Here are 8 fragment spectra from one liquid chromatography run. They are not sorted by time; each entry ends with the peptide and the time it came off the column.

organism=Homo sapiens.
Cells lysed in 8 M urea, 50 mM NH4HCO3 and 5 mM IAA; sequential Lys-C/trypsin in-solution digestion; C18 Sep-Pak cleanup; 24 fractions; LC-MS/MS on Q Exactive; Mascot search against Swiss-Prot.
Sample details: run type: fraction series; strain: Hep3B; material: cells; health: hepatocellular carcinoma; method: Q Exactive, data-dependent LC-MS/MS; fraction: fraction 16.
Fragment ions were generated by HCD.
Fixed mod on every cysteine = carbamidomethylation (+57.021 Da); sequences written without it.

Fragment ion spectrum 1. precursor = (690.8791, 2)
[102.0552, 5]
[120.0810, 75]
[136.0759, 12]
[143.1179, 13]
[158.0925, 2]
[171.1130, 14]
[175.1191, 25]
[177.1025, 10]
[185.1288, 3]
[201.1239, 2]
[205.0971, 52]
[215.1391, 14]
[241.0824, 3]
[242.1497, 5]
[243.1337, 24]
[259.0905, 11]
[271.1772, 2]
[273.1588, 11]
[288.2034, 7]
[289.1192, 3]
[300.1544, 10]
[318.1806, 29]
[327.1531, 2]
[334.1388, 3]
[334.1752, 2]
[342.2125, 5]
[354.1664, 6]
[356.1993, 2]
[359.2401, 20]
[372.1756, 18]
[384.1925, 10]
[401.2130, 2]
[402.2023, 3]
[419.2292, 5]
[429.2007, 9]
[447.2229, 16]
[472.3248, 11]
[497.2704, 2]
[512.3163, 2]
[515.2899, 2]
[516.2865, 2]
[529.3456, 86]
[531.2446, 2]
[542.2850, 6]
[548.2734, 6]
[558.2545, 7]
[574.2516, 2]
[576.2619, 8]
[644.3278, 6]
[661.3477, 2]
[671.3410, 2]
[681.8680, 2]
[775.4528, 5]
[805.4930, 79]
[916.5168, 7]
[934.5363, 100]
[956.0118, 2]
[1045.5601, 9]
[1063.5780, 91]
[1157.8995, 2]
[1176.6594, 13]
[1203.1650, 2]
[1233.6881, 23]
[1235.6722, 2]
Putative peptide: FGLEELYGLALR
ID confidence: 0.99
Alternatives: -
Peaks accounted for:
- 934.5363: y8
- 1063.5780: y9
- 529.3456: y5
- 805.4930: y7
- 120.0810: imm(F)
- 205.0971: b2
- 318.1806: b3
- 175.1191: y1
- 243.1337: internal LE
- 1233.6881: y11
- 359.2401: y3
- 372.1756: internal LEE
- 447.2229: b4
- 171.1130: internal GL
- 215.1391: internal LE-CO
- 1176.6594: y10
- 143.1179: internal GL-CO
- 136.0759: imm(Y)
- 472.3248: y4
- 259.0905: internal EE
- 177.1025: a2
- 300.1544: internal GLE
- 429.2007: internal GLEE
- 1045.5601: y9-H2O
- 576.2619: b5
- 916.5168: y8-H2O
- 558.2545: b5-H2O
- 288.2034: y2
- 354.1664: internal LEE-H2O
- 548.2734: a5
- 419.2292: a4
- 242.1497: internal GLA
- 102.0552: imm(E)
- 342.2125: y3-NH3
- 185.1288: internal LA
- 241.0824: internal EE-H2O
- 158.0925: y1-NH3
- 681.8680: parent-H2O++
- 671.3410: b6-H2O
- 334.1752: internal LYG
- 512.3163: y5-NH3
- 271.1772: y2-NH3
RT (min): 50.9

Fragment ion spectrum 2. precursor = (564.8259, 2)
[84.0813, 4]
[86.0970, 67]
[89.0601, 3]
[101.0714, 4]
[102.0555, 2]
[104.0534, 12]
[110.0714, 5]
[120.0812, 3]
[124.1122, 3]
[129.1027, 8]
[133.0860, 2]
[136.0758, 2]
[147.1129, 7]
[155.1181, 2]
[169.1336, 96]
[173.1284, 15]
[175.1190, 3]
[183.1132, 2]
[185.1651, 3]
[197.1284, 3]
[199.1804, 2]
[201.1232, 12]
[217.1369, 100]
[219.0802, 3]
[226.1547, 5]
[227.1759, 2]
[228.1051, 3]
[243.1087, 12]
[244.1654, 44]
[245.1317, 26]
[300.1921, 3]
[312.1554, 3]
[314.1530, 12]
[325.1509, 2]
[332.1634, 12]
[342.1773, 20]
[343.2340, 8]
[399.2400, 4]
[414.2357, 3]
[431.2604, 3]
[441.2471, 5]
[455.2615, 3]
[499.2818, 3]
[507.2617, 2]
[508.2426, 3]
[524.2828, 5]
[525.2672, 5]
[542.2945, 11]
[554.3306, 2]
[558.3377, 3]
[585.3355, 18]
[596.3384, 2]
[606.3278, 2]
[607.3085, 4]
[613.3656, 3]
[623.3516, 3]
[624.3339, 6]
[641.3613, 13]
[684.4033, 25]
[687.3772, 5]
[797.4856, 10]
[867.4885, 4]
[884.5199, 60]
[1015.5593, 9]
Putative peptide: LMSLVNQVPK
ID confidence: 0.99
Alternatives: -
Peaks accounted for:
- 217.1369: a2
- 169.1336: internal VP-CO
- 86.0970: imm(L/I)
- 884.5199: y8
- 244.1654: y2
- 245.1317: b2
- 684.4033: y6
- 342.1773: internal VNQ
- 585.3355: y5
- 173.1284: internal SL-CO
- 243.1087: internal NQ
- 332.1634: b3
- 201.1232: internal SL
- 314.1530: b3-H2O
- 104.0534: imm(M)
- 797.4856: y7
- 1015.5593: y9
- 129.1027: y1-H2O
- 343.2340: y3
- 147.1129: y1
- 441.2471: internal VNQV
- 226.1547: y2-H2O
- 101.0714: imm(Q)
- 84.0813: imm(K-NH3)
- 197.1284: internal VP
- 219.0802: internal MS
- 300.1921: internal SLV
- 414.2357: internal SLVN
- 499.2818: y9-H2O++
- 455.2615: internal LVNQ
- 183.1132: internal SL-H2O
RT (min): 30.1

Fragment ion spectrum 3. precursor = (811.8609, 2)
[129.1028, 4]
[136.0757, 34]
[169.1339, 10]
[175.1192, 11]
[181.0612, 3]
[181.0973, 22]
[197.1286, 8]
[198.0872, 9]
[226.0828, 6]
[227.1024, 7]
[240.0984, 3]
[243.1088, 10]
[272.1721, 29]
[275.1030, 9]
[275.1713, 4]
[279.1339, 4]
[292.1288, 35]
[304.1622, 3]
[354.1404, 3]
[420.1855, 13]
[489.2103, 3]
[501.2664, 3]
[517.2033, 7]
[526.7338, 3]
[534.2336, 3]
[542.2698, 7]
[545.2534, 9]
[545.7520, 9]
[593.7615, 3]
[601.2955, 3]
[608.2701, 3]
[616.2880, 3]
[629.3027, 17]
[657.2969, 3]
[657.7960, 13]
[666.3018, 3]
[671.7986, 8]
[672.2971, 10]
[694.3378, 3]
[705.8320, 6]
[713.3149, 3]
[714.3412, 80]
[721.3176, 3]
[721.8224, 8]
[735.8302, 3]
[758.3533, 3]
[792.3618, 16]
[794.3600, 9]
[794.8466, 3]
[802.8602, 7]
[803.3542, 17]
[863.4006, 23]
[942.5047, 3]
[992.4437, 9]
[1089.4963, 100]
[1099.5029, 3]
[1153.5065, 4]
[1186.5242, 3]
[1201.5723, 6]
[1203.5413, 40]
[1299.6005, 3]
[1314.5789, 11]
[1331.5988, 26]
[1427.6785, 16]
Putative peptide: YQQNPEAYSHTER
ID confidence: 0.99
Alternatives: -
Peaks accounted for:
- 1089.4963: y9
- 1203.5413: y10
- 292.1288: b2
- 136.0757: imm(Y)
- 1331.5988: y11
- 863.4006: y7
- 803.3542: parent-NH3++
- 629.3027: y5
- 792.3618: y6
- 420.1855: b3
- 657.7960: y11-NH3++
- 175.1192: y1
- 1314.5789: y11-NH3
- 243.1088: internal QN
- 545.7520: y9++ isotope
- 992.4437: y8
- 275.1030: b2-NH3
- 545.2534: y9++
- 721.8224: y12-NH3++
- 802.8602: parent-H2O++
- 517.2033: b4-NH3
- 227.1024: internal PE
- 542.2698: y4
- 666.3018: y11++
- 657.2969: y11-H2O++
- 1186.5242: y10-NH3
- 489.2103: internal YSHT
- 534.2336: b4
- 593.7615: y10-NH3++
- 304.1622: y2
RT (min): 13.8

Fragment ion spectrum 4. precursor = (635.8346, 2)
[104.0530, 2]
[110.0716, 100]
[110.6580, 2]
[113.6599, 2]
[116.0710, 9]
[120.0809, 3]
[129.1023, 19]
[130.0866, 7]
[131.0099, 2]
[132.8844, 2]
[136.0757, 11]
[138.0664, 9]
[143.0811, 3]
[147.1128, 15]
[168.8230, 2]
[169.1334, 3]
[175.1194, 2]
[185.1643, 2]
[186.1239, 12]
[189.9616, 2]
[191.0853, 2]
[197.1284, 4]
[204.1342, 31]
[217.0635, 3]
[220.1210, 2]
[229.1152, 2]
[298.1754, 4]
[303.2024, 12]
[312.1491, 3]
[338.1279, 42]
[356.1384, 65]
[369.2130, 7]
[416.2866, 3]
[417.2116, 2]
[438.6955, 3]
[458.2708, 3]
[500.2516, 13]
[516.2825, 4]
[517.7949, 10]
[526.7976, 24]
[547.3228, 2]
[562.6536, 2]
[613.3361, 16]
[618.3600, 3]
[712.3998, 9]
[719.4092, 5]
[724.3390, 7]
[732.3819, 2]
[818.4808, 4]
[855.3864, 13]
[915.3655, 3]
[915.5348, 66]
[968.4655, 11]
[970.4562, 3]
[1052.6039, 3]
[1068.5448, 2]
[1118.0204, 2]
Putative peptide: SMHPVTAMLVGK
ID confidence: 0.99
Alternatives: -
Peaks accounted for:
- 110.0716: imm(H)
- 915.5348: y9
- 356.1384: b3
- 338.1279: b3-H2O
- 204.1342: y2
- 526.7976: y10++
- 129.1023: y1-H2O
- 613.3361: internal PVTAML
- 147.1128: y1
- 500.2516: internal PVTAM
- 855.3864: b8
- 303.2024: y3
- 186.1239: y2-H2O
- 968.4655: b9
- 517.7949: y10-H2O++
- 369.2130: internal PVTA
- 724.3390: b7
- 130.0866: y1-NH3
- 719.4092: y7
- 818.4808: y8
- 298.1754: internal PVT
- 197.1284: internal PV
- 618.3600: y6
- 169.1334: internal PV-CO
- 1052.6039: y10
- 458.2708: y9++
- 416.2866: y4
- 191.0853: a2
- 547.3228: y5
- 104.0530: imm(M)
RT (min): 27.6

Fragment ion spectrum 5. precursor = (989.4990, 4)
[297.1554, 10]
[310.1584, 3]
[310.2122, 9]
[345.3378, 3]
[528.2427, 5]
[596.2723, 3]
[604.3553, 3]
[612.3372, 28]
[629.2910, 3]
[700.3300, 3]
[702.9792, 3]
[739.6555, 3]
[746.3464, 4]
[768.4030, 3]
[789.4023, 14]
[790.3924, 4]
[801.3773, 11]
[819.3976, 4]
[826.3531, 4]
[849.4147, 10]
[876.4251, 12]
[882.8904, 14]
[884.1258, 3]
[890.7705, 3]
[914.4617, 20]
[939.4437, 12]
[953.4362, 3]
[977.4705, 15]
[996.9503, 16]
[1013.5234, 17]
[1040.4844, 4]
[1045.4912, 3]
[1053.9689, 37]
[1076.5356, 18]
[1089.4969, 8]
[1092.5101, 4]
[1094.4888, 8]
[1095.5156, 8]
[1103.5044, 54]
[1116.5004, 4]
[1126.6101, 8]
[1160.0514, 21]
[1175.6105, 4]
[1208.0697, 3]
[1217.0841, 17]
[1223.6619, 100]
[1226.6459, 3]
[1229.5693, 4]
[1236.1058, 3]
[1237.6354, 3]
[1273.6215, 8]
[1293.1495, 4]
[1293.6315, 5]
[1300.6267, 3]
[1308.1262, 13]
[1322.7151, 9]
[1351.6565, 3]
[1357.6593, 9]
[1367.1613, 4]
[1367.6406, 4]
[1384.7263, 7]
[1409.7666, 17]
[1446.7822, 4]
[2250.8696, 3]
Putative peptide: EREYLQCLHFDCLLDGGVINLSVPIVLTATHEDK
ID confidence: 0.99
Alternatives: -
Peaks accounted for:
- 1223.6619: y11
- 1103.5044: b18++
- 1053.9689: b17++
- 612.3372: y11++
- 1160.0514: b19++
- 914.4617: y8
- 1013.5234: y9
- 1217.0841: b20++
- 1409.7666: y13
- 996.9503: b15++
- 882.8904: b13++
- 1308.1262: b22-H2O++
- 939.4437: b14++
- 801.3773: y7
- 849.4147: b21+++
- 310.2122: internal VPI
- 1322.7151: y12
- 1357.6593: b23-H2O++
- 1094.4888: b18-H2O++
- 1273.6215: b21++
- 1126.6101: y10
- 528.2427: y4
- 746.3464: b11++
- 826.3531: b12++
- 1229.5693: b9
- 819.3976: b6
- 1092.5101: b8
- 629.2910: y5
- 1208.0697: b20-H2O++
- 700.3300: y6
- 702.9792: b17+++
RT (min): 53.1

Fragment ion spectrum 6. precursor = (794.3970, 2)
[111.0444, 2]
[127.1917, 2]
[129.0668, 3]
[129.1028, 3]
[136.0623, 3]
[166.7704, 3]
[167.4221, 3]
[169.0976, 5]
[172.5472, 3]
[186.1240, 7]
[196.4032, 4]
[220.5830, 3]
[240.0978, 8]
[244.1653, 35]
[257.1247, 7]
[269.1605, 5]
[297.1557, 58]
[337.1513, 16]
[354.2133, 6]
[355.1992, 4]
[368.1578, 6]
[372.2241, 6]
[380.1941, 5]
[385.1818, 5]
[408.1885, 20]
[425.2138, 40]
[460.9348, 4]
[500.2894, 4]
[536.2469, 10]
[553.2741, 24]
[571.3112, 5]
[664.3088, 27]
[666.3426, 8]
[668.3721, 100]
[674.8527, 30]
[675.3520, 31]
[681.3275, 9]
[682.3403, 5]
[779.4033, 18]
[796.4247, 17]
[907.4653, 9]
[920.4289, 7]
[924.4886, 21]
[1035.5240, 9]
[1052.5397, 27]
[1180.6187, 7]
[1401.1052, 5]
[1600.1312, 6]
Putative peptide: [-17.0265]-QQPAQQQQPAQQPK
ID confidence: 0.99
Alternatives: -
Peaks accounted for:
- 668.3721: y6
- 297.1557: internal QPA
- 425.2138: internal QPAQ
- 244.1653: y2
- 675.3520: y12++ isotope
- 674.8527: y12++
- 664.3088: b6
- 1052.5397: y9
- 553.2741: internal PAQQQ
- 924.4886: y8
- 408.1885: b4
- 779.4033: y7-NH3
- 796.4247: y7
- 337.1513: b3
- 536.2469: b5
- 681.3275: internal PAQQQQ
- 1035.5240: y9-NH3
- 907.4653: y8-NH3
- 666.3426: y12-NH3++
- 240.0978: b2
- 1180.6187: y10
- 257.1247: internal QQ
- 920.4289: b8
- 354.2133: y3-H2O
- 372.2241: y3
- 385.1818: internal QQQ
- 169.0976: internal PA
- 380.1941: a4
- 355.1992: y3-NH3
- 129.1028: y1-H2O
RT (min): 11.8

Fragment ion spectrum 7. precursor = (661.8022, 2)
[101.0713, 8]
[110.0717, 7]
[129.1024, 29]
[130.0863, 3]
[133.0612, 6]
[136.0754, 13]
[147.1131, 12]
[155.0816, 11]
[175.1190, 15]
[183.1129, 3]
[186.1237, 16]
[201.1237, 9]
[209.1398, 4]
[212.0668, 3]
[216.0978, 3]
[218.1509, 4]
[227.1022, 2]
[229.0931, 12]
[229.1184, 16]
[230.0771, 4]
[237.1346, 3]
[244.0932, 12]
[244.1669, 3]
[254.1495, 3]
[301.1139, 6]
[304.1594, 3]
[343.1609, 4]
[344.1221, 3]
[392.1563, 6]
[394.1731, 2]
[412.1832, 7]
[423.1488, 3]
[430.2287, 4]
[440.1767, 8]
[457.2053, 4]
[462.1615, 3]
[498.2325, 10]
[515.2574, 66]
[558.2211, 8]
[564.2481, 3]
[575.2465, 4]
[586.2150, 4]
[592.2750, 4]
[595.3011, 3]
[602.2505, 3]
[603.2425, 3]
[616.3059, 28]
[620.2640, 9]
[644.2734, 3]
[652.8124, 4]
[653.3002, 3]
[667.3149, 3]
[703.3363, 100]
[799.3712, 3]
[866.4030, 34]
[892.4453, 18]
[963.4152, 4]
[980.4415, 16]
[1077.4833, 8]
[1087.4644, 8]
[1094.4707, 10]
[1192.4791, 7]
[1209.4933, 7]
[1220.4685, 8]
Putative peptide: LDNNYSTPNER
ID confidence: 0.99
Alternatives: -
Peaks accounted for:
- 703.3363: y6
- 515.2574: y4
- 866.4030: y7
- 616.3059: y5
- 980.4415: y8
- 229.1184: b2
- 175.1190: y1
- 136.0754: imm(Y)
- 229.0931: internal NN
- 244.0932: internal NE
- 1094.4707: y9
- 498.2325: y4-NH3
- 201.1237: a2
- 620.2640: b5
- 440.1767: b4-NH3
- 1192.4791: y10-NH3
- 392.1563: internal NNY
- 457.2053: b4
- 230.0771: internal DN
- 963.4152: y8-NH3
- 592.2750: a5
- 343.1609: b3
- 304.1594: y2
- 344.1221: internal DNN
- 216.0978: internal NE-CO
- 602.2505: b5-H2O
- 603.2425: b5-NH3
RT (min): 14.0

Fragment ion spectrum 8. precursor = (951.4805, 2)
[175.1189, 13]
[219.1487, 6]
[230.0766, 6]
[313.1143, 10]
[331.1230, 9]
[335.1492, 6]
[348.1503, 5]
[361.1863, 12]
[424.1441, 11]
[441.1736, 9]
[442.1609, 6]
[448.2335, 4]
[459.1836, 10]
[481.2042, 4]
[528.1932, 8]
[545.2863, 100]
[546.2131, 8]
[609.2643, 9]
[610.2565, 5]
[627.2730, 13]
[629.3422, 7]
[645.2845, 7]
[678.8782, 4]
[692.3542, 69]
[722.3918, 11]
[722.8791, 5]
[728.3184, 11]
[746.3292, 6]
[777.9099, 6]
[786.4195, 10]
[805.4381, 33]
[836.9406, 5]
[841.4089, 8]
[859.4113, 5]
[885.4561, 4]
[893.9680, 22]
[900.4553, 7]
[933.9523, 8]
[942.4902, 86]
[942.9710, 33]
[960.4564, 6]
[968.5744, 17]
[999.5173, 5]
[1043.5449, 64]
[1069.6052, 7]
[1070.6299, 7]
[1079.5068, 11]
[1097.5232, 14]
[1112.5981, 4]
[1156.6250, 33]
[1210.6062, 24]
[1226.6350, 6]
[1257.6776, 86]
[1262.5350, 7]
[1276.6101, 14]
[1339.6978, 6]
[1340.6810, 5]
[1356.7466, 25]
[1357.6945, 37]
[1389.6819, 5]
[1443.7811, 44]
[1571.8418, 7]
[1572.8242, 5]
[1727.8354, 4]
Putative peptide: N[+0.9840]GGTQSVTLTHLFPLCR
ID confidence: 0.99
Alternatives: -
Peaks accounted for:
- 545.2863: y4
- 942.4902: y7
- 1257.6776: y10
- 692.3542: y5
- 1043.5449: y8
- 1443.7811: y12
- 1156.6250: y9
- 805.4381: y6
- 942.9710: parent-NH3++
- 1356.7466: y11
- 1210.6062: b12
- 893.9680: y16++
- 1097.5232: b11
- 627.2730: b7-H2O
- 175.1189: y1
- 722.3918: y12++
- 728.3184: b8-H2O
- 1079.5068: b11-H2O
- 313.1143: b4-H2O
- 786.4195: y13++
- 459.1836: b5
- 331.1230: b4
- 441.1736: b5-H2O
- 841.4089: b9-H2O
- 546.2131: b6
- 1571.8418: y13
- 629.3422: y10++
- 645.2845: b7
- 335.1492: y2
- 746.3292: b8
- 777.9099: y13-NH3++
- 960.4564: b10
- 442.1609: b5-NH3
- 230.0766: b3
- 836.9406: y14++
- 859.4113: b9
- 885.4561: y16-NH3++
- 1727.8354: b16
- 448.2335: y3
- 678.8782: y11++
RT (min): 42.4